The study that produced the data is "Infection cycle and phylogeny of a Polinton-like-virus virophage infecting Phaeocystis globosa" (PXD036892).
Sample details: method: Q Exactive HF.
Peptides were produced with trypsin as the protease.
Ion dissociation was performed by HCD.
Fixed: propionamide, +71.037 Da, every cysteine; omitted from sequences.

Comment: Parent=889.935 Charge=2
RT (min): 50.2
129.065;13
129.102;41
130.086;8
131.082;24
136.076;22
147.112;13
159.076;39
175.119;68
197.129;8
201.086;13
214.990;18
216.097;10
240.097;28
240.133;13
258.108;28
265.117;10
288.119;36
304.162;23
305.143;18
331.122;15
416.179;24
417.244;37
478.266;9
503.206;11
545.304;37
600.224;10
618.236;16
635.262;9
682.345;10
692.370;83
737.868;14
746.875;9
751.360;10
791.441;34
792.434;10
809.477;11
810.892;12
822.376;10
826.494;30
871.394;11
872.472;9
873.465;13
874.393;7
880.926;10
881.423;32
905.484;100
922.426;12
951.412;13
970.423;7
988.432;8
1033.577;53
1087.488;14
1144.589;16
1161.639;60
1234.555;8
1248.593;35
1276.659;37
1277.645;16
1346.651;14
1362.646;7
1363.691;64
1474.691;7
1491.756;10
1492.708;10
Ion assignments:
175.119  y1 +R
417.244  y3 +VE[+14.0157]
545.304  y4 +Q
692.370  y5 +F
791.441  y6 +V
905.484  y7 +N
1033.577  y8 +K
1161.639  y9 +Q
1276.659  y10 +D
1363.691  y11 +S
682.345  y11++
1491.756  y12 +Q
288.119  b3 +SGE[+14.0157]
416.179  b4 +Q
503.206  b5 +S
618.236  b6 +D
874.393  b8 +QK
988.432  b9 +N
1087.488  b10 +V
1234.555  b11 +F
1362.646  b12 +Q
1346.651  y11-NH3
737.868  y12-NH3++
600.224  b6-H2O
970.423  b9-H2O
880.926  p-H2O++
881.423  p-NH3++
201.086  internal-GE[+14.0157]
216.097  internal-QS
331.122  internal-QSD
Peptide: SGE[+14.0157]QSDQKNVFQVE[+14.0157]R 0.40; alternatively anything else 0.60